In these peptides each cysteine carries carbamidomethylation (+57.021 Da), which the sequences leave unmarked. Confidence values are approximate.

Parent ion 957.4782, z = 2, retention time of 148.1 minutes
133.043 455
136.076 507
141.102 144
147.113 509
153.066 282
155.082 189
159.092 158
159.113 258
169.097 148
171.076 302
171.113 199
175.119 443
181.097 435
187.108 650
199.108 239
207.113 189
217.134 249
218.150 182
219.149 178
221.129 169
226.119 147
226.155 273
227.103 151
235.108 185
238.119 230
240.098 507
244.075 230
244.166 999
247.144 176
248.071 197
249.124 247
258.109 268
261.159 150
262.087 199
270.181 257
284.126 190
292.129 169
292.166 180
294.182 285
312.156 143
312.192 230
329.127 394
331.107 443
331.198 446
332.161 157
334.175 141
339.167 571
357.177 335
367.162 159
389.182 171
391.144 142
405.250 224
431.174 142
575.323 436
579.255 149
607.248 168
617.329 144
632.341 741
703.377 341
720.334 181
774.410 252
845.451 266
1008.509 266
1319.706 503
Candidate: VSCTFPTLYAAAGPFSPK
Match confidence: very strong, 99%
Chemical formula: C89H132N20O25S
Theoretical neutral mass: 1912.9393 Da
Mass error: +1.3 ppm
Intensity explained: 47%
Cleavages seen: 11 of 17
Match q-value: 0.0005
Observed mass: 1912.942 Da
Order not fixed by the main ion series: V1-S2, C3-F5, P6-L8, P14-F15
Annotated peaks: immonium C(cam) 133.043 | immonium Y 136.076 | y1 147.113 | a2 159.113 | b2-H2O 169.097 | b2 187.108 | internal-AGP 226.119 | y2-H2O 226.155 | y2 244.166 | internal-PTL-H2O 294.182 | internal-PTL 312.192 | b3-H2O 329.127 | y3 331.198 | internal-PFS 332.161 | internal-GPFS 389.182 | y5 575.323 | internal-PTLYAA 617.329 | y6 632.341 | y7 703.377 | y8 774.410 | y9 845.451 | y10 1008.509 | y13 1319.706

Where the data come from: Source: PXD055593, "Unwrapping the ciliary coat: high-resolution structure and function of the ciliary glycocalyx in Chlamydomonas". Organism: Chlamydomonas reinhardtii. The study characterises the ciliary glycocalyx of Chlamydomonas reinhardtii, whose main component is the mucin-like glycoprotein FMG1B, using cryo-EM, cryo-ET and proteomics, and compares wild type with fmg1b and fmg1a-fmg1b mutants. The runs deposited here are in-source CID LC-MS/MS analyses of isolated cilia from the wild-type strain, used to identify N-glycosites of FMG1B. Recorded for this sample: strain: M32; genotype: wild type; material: isolated cilia. Digested with trypsin. MS2 spectra: HCD, acquired on Q Exactive HF.